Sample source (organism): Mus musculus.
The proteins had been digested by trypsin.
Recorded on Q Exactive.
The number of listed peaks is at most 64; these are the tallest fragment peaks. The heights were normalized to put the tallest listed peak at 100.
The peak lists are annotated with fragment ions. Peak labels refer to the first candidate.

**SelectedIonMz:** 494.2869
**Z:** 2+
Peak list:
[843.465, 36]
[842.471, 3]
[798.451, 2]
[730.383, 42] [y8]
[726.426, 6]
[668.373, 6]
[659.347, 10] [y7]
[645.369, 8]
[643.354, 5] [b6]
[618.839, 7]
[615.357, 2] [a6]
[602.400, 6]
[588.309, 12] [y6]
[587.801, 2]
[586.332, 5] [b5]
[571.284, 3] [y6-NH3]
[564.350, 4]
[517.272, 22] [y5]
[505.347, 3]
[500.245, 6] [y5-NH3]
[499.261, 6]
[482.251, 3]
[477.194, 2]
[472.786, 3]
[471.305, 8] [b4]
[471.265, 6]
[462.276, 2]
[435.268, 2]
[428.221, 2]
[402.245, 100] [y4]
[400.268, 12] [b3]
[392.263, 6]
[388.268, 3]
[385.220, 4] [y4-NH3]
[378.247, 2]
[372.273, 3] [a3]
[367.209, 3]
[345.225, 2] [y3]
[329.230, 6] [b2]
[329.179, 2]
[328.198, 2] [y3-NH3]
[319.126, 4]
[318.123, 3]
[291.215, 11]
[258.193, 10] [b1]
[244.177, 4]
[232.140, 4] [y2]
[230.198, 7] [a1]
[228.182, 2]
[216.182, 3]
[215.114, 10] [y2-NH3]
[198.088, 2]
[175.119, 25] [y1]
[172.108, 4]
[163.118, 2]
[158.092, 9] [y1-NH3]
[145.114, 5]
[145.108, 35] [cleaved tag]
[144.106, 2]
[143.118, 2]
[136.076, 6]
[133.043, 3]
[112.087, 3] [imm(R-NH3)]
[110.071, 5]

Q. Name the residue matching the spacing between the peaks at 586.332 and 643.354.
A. Gap of 57.022 observed, consistent with residue mass 57.021 for glycine (G).

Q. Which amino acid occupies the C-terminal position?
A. Arginine (R).

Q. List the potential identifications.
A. (itraq4)-IAAAN(deam)GIGR (99%)

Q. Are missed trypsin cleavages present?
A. There are none.